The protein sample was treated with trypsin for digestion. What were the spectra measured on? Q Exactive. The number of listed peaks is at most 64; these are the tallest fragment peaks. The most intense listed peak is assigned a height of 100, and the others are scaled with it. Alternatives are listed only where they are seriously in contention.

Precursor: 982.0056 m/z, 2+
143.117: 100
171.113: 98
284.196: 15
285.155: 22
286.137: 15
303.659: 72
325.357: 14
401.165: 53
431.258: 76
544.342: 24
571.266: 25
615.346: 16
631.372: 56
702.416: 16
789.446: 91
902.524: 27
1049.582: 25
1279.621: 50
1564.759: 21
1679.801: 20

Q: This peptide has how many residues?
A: 19 residues long.

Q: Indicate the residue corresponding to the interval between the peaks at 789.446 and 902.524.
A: The interval measures 113.078 and matches leucine or isoleucine (L/I), residue mass 113.084.

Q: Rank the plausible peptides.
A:
1. AVLDGDLDDFISASLKQGV | 99%

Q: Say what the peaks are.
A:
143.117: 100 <a2>
171.113: 98 <b2>
284.196: 15 <b3>
285.155: 22 <y3-18>
286.137: 15 <y3-17>
303.659: 72 <n/a>
325.357: 14 <n/a>
401.165: 53 <LDGD internal>
431.258: 76 <y4>
544.342: 24 <y5>
571.266: 25 <b6>
615.346: 16 <n/a>
631.372: 56 <y6>
702.416: 16 <y7>
789.446: 91 <y8>
902.524: 27 <y9>
1049.582: 25 <y10>
1279.621: 50 <y12>
1564.759: 21 <y15>
1679.801: 20 <y16>

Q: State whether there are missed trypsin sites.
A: Count: 1. Location: after K16.

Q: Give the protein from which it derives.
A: Peptide chain release factor 2 (prfB, A0AAE8T626, Burkholderia cepacia), residues 393 to 411 (not unique: other genes encoding it, 4).

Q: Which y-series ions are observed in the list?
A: y4, y5, y6, y7, y8, y9, y10, y12, y15 and y16.